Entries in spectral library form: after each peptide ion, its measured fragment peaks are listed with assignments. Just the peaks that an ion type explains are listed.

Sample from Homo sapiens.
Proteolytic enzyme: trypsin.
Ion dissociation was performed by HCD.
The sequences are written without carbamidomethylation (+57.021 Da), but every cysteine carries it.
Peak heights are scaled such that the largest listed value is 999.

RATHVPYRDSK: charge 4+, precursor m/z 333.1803
110.071 900 immonium H
112.087 73 immonium R-NH3
129.102 280 y1-H2O+
130.086 128 y1-NH3+
136.075 93 immonium Y
147.112 162 y1+
169.097 73 y4+++
211.118 47 b2-NH3+
216.133 71 y2-H2O+
228.144 80 b2+
233.629 388 b4++
234.144 308 y2+
301.197 100 a3+
311.181 83 b3-H2O+
329.191 296 b3+
374.191 87 y6-H2O++
383.196 385 y6++
417.223 64 internal PYR
438.255 261 a4+
466.250 999 b4+
505.271 87 y4+
532.249 509 internal PYRD
537.324 62 a5+
565.318 45 b5+
619.281 79 internal PYRDS
650.323 68 y5-H2O+
651.306 51 y5-NH3+
668.333 322 y5+
748.359 61 y6-NH3+
765.385 137 y6+
Reliability: firm, 99%

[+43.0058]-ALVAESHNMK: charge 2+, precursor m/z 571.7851
110.072 126 immonium H
115.051 118 b1+
129.103 209 y1-H2O+
130.087 111 y1-NH3+
147.113 216 y1+
171.113 70 internal VA
185.165 169 internal LV-CO
200.140 152 a2+
213.160 97 internal LV
228.135 999 b2+
299.208 57 a3+
327.204 199 b3+
392.198 109 y3+
529.258 91 y4+
616.287 261 y5+
745.330 250 y6+
798.360 52 y7-H2O+
799.349 52 y7-NH3+
816.368 815 y7+
915.435 324 y8+
Reliability: firm, 99%

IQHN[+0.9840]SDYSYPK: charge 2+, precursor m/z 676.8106
129.103 42 y1-H2O+
242.150 254 b2+
244.166 293 y2+
379.208 126 b3+
494.236 100 b4+
556.239 999 y9++
974.412 241 y8+
1109.445 74 b9+
1111.469 273 y9+
Reliability: firm, 99%